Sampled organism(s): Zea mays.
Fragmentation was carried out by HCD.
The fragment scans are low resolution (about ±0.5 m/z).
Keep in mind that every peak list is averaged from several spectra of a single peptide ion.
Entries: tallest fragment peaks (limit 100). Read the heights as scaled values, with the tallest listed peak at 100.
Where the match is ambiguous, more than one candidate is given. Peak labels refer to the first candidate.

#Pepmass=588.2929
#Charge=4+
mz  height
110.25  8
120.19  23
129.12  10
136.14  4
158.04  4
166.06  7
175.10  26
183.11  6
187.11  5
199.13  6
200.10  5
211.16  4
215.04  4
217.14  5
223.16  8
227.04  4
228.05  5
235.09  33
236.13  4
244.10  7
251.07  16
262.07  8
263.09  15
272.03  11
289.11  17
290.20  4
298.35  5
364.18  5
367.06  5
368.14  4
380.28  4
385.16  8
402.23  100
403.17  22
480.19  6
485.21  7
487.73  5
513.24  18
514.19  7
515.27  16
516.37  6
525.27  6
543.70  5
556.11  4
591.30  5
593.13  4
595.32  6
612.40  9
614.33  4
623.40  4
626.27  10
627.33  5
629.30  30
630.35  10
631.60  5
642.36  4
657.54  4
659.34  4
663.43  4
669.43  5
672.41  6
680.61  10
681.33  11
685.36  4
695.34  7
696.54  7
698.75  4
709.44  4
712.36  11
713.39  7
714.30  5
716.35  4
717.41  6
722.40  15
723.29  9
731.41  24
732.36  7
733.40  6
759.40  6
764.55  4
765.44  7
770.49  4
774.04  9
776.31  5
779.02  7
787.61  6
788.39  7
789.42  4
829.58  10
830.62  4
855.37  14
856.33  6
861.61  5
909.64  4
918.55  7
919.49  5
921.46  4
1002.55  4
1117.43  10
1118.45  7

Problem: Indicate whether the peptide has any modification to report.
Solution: Yes, modified as follows: oxidation on M14.

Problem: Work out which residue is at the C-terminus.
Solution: Arginine (R)

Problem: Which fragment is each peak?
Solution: y1 at 175.10 | y2 at 289.11 | y3 at 402.23 | y4 at 515.27 | y5 at 629.30 | y6 at 776.31 | b2 at 263.09 | b4 at 513.24 | b5 at 626.27 | b7 at 855.37 | b8 at 1002.55 | b9 at 1117.43 | b11^2+ at 680.61 | b12^2+ at 731.41 | y1-NH3 at 158.04 | y2-NH3 at 272.03 | y3-NH3 at 385.16 | y5-NH3 at 612.40 | a2 at 235.09 | a6 at 712.36 | b12-H2O^2+ or b6-H2O at 722.40 | Imm-F at 120.19 | y3 13C at 403.17 | b4 13C at 514.19 | y4 13C at 516.37 | b5 13C at 627.33 | y5 13C at 630.35 | b7 13C at 856.33 | b9 13C at 1118.45

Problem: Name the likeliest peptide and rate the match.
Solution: DFLHINDFDKDTIM(ox)NILNR
Certainty: 0.99

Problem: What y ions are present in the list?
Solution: y1, y2, y3, y4, y5 and y6.

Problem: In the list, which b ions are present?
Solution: b2, b4, b5, b7, b8, b9, b11 and b12.